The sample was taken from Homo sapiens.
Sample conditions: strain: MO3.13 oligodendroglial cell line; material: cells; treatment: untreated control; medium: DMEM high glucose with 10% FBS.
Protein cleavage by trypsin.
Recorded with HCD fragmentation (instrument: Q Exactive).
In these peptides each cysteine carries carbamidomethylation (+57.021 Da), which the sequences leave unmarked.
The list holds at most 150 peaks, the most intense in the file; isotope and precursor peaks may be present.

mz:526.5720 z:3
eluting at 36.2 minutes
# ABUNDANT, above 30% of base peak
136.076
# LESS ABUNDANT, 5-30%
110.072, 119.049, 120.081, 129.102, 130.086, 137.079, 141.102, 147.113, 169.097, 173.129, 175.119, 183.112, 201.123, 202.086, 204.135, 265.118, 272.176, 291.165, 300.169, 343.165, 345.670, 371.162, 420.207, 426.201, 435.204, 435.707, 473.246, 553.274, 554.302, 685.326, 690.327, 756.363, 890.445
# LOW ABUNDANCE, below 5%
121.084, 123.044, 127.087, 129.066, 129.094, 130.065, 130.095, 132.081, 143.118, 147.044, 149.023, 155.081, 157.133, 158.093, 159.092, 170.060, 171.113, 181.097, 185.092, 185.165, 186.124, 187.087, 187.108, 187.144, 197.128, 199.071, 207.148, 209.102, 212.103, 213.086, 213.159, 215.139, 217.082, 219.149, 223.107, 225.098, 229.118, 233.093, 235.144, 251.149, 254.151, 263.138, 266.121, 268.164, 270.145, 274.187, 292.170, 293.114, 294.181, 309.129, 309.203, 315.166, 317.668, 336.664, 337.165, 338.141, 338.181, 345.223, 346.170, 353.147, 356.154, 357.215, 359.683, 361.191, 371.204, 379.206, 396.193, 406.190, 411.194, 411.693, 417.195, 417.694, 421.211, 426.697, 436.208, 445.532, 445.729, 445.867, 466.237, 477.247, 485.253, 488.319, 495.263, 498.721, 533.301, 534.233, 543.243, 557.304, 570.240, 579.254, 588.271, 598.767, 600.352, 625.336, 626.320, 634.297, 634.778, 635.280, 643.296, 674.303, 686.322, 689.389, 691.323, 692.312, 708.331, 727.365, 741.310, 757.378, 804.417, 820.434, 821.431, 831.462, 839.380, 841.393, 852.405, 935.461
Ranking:
#1 YESLTDPSKLDSGK with a calcium ion in place of two protons (+37.947 Da) (unlocalised) (prob. 90%)
Precursor neutral mass: 1576.694 Da
Marked peaks: 129.102 is y1-H2O, 130.086 is y1-NH3, 136.076 is immonium Y, 137.079 is immonium Y iso1, 147.113 is y1, 186.124 is y2-H2O, 187.108 is y2-NH3, 204.135 is y2, 265.118 is a2, 266.121 is a2 iso1, 291.165 is y3, 292.170 is y3 iso1, 293.114 is b2, 343.165 is y6(2+), 417.195 is int SLTD, 426.201 is y8-H2O(2+), 426.697 is y8-NH3(2+), 435.204 is y8(2+), 435.707 is y8(2+) iso1, 436.208 is y8(2+) iso2, 534.233 is y10-H2O(2+), 543.243 is y10(2+), 634.297 is y12-H2O(2+), 634.778 is y12-NH3(2+), 635.280 is y12-NH3(2+) iso1, 643.296 is y12(2+), 685.326 is y6, 686.322 is y6 iso1